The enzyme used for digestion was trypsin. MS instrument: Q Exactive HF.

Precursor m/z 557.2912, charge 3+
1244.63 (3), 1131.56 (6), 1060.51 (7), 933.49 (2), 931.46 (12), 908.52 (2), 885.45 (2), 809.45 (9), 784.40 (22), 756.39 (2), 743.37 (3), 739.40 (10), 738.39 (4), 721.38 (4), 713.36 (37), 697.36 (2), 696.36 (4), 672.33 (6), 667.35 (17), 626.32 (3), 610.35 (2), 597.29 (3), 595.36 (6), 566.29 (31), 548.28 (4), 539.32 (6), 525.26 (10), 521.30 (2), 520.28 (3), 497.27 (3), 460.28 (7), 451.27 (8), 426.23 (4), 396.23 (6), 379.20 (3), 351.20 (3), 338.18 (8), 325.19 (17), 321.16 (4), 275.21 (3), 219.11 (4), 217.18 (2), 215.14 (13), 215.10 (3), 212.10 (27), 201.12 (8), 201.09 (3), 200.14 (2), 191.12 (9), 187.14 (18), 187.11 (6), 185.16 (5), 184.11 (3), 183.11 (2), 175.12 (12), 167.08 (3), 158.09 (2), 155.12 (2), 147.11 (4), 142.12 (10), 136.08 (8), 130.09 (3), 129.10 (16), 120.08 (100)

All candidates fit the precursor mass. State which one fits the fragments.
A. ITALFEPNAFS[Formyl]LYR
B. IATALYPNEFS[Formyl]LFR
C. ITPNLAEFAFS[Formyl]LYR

Candidate C. The matched b and y ions number 7 for A, 3 for B and 14 for C.

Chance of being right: 0.90
Labelled peaks: 120.08 (imm. F), 136.08 (imm. Y), 158.09 (y1-NH3), 175.12 (y1), 184.11 (int PN-CO), 187.14 (a2), 191.12 (int FA-CO), 201.09 (int AE), 212.10 (int PN), 215.14 (b2), 219.11 (int FA), 321.16 (y2-NH3), 325.19 (int PNL), 338.18 (y2), 396.23 (int PNLA), 426.23 (b4), 451.27 (y3), 525.26 (int PNLAE), 539.32 (b5), 548.28 (y4-H2O), 566.29 (y4), 610.35 (b6), 672.33 (int PNLAEF), 713.36 (y5), 721.38 (b7-H2O), 739.40 (b7), 784.40 (y6), 931.46 (y7), 1060.51 (y8), 1244.63 (y10)